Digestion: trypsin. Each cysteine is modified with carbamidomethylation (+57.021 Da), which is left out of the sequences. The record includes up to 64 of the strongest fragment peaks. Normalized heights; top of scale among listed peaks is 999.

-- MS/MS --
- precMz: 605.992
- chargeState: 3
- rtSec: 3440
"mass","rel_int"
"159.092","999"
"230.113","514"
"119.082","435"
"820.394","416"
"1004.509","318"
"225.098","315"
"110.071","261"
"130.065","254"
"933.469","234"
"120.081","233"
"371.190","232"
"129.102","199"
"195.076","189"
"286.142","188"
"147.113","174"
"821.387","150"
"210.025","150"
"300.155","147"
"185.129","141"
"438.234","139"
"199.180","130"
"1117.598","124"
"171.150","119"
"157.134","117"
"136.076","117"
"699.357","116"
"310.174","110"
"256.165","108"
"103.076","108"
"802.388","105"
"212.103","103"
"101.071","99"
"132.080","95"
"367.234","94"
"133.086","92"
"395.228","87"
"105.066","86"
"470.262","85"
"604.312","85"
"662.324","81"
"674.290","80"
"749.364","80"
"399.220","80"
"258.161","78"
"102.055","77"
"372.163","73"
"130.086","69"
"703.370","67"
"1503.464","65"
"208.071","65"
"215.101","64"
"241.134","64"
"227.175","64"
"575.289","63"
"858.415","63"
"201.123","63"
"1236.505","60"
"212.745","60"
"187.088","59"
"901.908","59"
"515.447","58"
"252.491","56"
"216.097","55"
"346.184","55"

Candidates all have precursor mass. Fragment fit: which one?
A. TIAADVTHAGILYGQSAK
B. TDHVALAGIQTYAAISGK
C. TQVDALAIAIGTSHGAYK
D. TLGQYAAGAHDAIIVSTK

C
b and y ions matched: 1 for A, 1 for B, 11 for C and 1 for D.

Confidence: 99%
Matched peaks: 101.07 [imm Q]; 110.07 [imm H]; 129.10 [y1-H2O+]; 130.09 [y1-NH3+]; 136.08 [imm Y]; 147.11 [y1+]; 212.10 [b2-H2O+]; 230.11 [b2+]; 256.17 [ALA internal]; 300.16 [DAL internal]; 310.17 [y2+]; 371.19 [DALA internal]; 399.22 [VDAL internal]; 438.23 [y4+]; 575.29 [y5+]; 662.32 [y6+]; 699.36 [b7+]; 802.39 [y8-H2O+]; 820.39 [y8+]; 933.47 [y9+]; 1004.51 [y10+]; 1117.60 [y11+]